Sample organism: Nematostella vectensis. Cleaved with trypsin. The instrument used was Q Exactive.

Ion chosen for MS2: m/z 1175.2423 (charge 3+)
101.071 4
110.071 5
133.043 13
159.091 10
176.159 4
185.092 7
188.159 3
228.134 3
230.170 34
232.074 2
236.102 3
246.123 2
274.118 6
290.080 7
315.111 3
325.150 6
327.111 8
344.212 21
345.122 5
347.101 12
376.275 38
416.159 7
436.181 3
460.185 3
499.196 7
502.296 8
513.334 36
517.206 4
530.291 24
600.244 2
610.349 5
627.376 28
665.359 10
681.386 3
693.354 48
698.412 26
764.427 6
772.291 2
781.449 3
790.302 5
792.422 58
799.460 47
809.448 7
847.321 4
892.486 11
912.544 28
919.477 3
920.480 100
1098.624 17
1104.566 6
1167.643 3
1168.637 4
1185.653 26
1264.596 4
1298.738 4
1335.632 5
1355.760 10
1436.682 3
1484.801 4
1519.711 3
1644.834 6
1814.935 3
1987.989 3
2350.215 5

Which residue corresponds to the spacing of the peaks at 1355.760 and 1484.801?
Gap of 129.041 observed, consistent with residue mass 129.043 for glutamate (E).

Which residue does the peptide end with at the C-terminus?
K (lysine).

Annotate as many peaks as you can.
376.275: y1 +K[TMT6plex] | 513.334: y2 +H | 627.376: y3 +N | 698.412: y4 +A | 799.460: y5 +T | 912.544: y6 +L | 1098.624: y7 +W | 1185.653: y8 +S | 1298.738: y9 +L | 1355.760: y10 +G | 1484.801: y11 +E | 1644.834: y12 +C[Carbamidomethyl] | 1814.935: y14 +GL | 344.212: b1 +[TMT6plex]-N | 530.291: b2 +W | 693.354: b3 +Y | 792.422: b4 +V | 920.480: b5 +Q | 1104.566: b7 +PS | 1264.596: b8 +C[Carbamidomethyl] | 1335.632: b9 +A | 1436.682: b10 +T | 610.349: y3-NH3 | 681.386: y4-NH3 | 781.449: y5-H2O | 1167.643: y8-H2O | 1168.637: y8-NH3 | 1519.711: b11-H2O | 502.296: a2 | 665.359: a3 | 764.427: a4 | 892.486: a5 | 185.092: internal PS | 228.134: internal VQ | 232.074: internal C[Carbamidomethyl]A | 246.123: internal SW-CO | 274.118: internal SW | 290.080: internal C[Carbamidomethyl]E | 327.111: internal PSC[Carbamidomethyl]-H2O | 345.122: internal PSC[Carbamidomethyl] | 347.101: internal C[Carbamidomethyl]EG | 416.159: internal PSC[Carbamidomethyl]A | 460.185: internal GLC[Carbamidomethyl]E | 517.206: internal PSC[Carbamidomethyl]AT | 101.071: imm. Q | 110.071: imm. H | 133.043: imm. C(cam) | 159.091: imm. W | 230.170: cleaved tag

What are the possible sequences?
1) [TMT6plex]-NWYVQPSC[Carbamidomethyl]ATTGDGLC[Carbamidomethyl]EGLSWLTANHK[TMT6plex], probability 99%

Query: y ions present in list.
y1, y2, y3, y4, y5, y6, y7, y8, y9, y10, y11, y12 and y14.

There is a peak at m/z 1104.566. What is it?
The ion at m/z 1104.566 is b7, corresponding to the first 7 residues (NWYVQPS), charge 1+.